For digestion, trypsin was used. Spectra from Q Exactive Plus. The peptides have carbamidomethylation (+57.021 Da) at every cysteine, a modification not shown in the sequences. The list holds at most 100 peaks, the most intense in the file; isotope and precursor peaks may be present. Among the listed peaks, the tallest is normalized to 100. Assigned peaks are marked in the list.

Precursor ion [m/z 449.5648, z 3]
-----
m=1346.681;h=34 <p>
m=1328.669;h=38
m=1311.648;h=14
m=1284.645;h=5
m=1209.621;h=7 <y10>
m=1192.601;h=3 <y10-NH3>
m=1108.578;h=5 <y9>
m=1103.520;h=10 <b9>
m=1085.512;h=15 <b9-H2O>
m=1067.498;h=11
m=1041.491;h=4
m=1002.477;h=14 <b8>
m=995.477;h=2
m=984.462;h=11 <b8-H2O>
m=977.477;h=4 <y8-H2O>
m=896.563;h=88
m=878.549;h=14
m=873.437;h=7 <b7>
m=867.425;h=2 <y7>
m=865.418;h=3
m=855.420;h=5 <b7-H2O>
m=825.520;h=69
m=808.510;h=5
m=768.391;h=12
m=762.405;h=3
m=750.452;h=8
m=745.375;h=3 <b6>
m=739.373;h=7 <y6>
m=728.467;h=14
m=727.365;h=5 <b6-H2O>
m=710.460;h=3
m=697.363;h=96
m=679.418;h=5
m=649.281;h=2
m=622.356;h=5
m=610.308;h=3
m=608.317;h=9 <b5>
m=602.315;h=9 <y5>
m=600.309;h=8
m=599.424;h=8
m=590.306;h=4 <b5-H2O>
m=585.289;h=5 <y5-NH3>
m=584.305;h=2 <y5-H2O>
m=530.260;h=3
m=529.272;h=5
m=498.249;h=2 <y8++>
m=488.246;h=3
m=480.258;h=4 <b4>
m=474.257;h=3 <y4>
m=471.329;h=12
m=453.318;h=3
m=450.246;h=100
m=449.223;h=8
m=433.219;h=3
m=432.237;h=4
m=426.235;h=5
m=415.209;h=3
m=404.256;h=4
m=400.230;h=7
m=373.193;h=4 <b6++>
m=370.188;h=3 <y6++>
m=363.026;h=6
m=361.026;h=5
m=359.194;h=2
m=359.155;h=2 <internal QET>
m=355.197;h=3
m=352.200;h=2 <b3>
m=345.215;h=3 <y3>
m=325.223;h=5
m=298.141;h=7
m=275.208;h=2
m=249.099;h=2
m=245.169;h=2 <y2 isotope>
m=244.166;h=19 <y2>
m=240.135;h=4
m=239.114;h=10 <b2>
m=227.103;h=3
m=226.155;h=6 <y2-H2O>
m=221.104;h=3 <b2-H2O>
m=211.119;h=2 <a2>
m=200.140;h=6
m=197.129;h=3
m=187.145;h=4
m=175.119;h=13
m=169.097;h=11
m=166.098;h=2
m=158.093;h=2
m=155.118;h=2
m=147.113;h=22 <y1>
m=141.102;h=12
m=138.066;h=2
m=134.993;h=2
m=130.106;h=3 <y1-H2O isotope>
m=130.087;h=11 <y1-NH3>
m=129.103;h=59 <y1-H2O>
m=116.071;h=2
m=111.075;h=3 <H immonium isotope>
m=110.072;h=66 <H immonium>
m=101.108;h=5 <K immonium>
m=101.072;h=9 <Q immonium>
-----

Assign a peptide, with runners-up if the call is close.
HTLQQHQETPK - 0.99

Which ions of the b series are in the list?
b2, b3, b4, b5, b6, b7, b8 and b9.